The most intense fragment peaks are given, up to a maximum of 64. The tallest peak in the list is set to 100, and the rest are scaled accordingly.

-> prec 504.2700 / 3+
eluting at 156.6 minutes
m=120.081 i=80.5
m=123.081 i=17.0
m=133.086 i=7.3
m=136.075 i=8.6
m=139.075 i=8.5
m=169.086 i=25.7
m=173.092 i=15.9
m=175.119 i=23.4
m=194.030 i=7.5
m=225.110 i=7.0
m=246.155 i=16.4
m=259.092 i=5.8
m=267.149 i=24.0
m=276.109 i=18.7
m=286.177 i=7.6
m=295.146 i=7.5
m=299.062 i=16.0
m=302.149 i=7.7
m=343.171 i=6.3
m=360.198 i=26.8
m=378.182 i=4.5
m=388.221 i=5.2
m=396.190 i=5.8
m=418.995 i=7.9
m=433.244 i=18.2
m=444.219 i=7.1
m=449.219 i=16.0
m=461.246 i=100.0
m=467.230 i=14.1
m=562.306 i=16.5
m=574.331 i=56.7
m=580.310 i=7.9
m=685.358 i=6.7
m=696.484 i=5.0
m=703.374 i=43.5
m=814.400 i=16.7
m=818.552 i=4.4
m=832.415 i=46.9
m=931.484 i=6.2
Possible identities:
1. FFTALVEELTNAR	almost certain
Elemental formula: C69H107N17O21 | Calculated mass: 1509.7827 Da | Error: +3.6 ppm | Share of listed intensity explained: 80% | Cleavages seen: 11 of 12 | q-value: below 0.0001 | Protein's organism: Caenorhabditis elegans | Observed mass: 1509.788 Da | Order taken from the database: none
Annotated peaks: 120.081: immonium F, 173.092: TA internal, 175.119: y1, 246.155: y2, 259.092: EE internal, 267.149: a2, 286.177: TAL internal, 295.146: b2, 343.171: y3-NH3, 360.198: y3, 378.182: b3-H2O, 396.190: b3, 433.244: FTAL internal, 444.219: y4-NH3, 449.219: b4-H2O, 461.246: y4, 467.230: b4, 562.306: b5-H2O, 574.331: y5, 580.310: b5, 685.358: y6-H2O, 703.374: y6, 814.400: y7-H2O, 832.415: y7, 931.484: y8

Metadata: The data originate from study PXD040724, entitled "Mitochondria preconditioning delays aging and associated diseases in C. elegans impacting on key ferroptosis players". The material is from Caenorhabditis elegans. Sample conditions: material: whole worms; extract: tryptic digest of worm lysate. Proteins were digested with trypsin. Recorded on Q Exactive.